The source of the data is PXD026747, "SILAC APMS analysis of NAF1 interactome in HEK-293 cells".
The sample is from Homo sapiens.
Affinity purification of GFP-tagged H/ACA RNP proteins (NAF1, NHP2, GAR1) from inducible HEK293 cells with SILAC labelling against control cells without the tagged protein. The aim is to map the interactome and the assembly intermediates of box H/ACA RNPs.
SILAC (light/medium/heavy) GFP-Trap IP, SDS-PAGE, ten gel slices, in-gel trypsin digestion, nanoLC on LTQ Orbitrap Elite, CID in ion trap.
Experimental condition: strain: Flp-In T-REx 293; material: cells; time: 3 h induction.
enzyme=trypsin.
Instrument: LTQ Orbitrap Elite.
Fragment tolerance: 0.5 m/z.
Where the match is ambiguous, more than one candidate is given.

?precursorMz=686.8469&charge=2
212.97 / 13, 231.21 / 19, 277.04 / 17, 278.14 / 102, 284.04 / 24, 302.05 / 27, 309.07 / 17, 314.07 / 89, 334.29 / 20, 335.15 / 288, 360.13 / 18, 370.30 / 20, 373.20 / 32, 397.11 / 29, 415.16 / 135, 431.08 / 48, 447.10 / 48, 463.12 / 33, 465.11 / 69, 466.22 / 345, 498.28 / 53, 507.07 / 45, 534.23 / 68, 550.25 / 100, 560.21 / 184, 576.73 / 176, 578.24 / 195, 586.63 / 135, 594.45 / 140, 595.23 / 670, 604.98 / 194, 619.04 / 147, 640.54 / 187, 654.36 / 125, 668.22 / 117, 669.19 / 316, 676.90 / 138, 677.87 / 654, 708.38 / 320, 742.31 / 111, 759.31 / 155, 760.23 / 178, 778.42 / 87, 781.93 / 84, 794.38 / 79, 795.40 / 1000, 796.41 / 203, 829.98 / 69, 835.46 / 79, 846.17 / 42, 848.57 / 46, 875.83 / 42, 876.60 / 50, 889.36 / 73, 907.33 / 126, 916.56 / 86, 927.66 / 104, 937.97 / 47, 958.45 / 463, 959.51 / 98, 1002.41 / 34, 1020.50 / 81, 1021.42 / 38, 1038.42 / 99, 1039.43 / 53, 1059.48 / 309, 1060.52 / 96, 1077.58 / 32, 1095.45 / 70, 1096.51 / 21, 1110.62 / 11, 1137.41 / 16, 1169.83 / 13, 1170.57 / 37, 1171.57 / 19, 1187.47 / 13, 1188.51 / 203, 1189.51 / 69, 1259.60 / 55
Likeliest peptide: IAETYSIEMGPR[+6.0201]
Confidence: high
Elemental formula: C53[13C]6H95N15O20S
Mass error: -0.5 ppm
Matched intensity: 64%
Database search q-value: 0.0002
Organism: Homo sapiens
Observed mass: 1371.679 Da
Residues the ladder does not order: P11-R12
Annotated peaks:
ion	m/z
y2+	278.14
y3+	335.15
y4+	466.22
y5+	595.23
y6+	708.38
y7+	795.40
y8+	958.45
y9+	1059.48
y10+	1188.51
y11+	1259.60
b3+	314.07
b4+	415.16
b5+	578.24
b7+	778.42
b8+	907.33
b9+	1038.42
b10+	1095.45
y10-H2O+	1170.57
b4-H2O+	397.11
b5-H2O+	560.21
b8-H2O+	889.36
b9-H2O+	1020.50
b10-H2O+	1077.58
a5+	550.25
parent-H2O++	677.87
y7+ isotope	796.41
y8+ isotope	959.51
b9+ isotope	1039.43
y9+ isotope	1060.52
b10+ isotope	1096.51
y10+ isotope	1189.51